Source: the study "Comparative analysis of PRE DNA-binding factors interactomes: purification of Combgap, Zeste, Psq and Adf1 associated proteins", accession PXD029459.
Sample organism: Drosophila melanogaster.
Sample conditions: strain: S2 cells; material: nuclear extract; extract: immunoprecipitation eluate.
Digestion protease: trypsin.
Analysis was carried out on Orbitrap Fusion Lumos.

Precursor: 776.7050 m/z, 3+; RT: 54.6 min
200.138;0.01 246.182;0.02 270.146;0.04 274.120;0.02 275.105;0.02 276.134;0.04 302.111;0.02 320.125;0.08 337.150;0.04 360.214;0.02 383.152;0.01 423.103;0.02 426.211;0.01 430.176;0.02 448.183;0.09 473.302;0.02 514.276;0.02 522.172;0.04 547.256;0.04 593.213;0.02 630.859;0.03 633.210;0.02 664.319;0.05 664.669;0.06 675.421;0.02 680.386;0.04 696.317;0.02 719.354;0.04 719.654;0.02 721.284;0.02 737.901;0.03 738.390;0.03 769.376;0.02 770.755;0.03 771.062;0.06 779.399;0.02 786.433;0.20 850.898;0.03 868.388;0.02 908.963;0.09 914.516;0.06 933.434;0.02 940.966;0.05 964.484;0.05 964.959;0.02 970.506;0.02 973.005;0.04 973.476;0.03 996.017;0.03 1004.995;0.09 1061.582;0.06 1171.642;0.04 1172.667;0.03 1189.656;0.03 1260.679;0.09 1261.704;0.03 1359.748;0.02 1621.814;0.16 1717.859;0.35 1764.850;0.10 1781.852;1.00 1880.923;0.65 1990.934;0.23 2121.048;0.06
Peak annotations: 246.182 = y2 +VK | 473.302 = y4 +LN | 786.433 = y7 +PSE | 914.516 = y8 +K | 1061.582 = y9 +F | 1189.656 = y10 +Q | 1260.679 = y11 +A | 630.859 = y11++ | 1359.748 = y12 +V | 680.386 = y12++ | 737.901 = y13++ +D | 1621.814 = y14 +M[+15.9949] | 1781.852 = y15 +C[+57.0215] | 1880.923 = y16 +V | 940.966 = y16++ | 1004.995 = y17++ +Q | 719.354 = y18+++ +F | 320.125 = b3 +DGF | 448.183 = b4 +Q | 547.256 = b5 +V | 1171.642 = y10-H2O | 1717.859 = y15-CH4SO | 1764.850 = y15-NH3 | 908.963 = y16-CH4SO++ | 302.111 = b3-H2O | 430.176 = b4-H2O | 276.134 = internal-FQ | 423.103 = internal-C[+57.0215]M[+15.9949]D | 522.172 = internal-VC[+57.0215]M[+15.9949]D
Best hit: DGFQVC[+57.0215]M[+15.9949]DVAQFKPSELNVK, 99%
Modified residues: carbamidomethylation on C6 and oxidation on M7
Elemental formula: C101H158N26O33S2
Precursor error: +0.2 ppm
Matched intensity: 75%
Bonds covered: 14 of 19
Source protein: Heat shock protein 26 (Hsp26, P02517)
Protein's organism: Drosophila melanogaster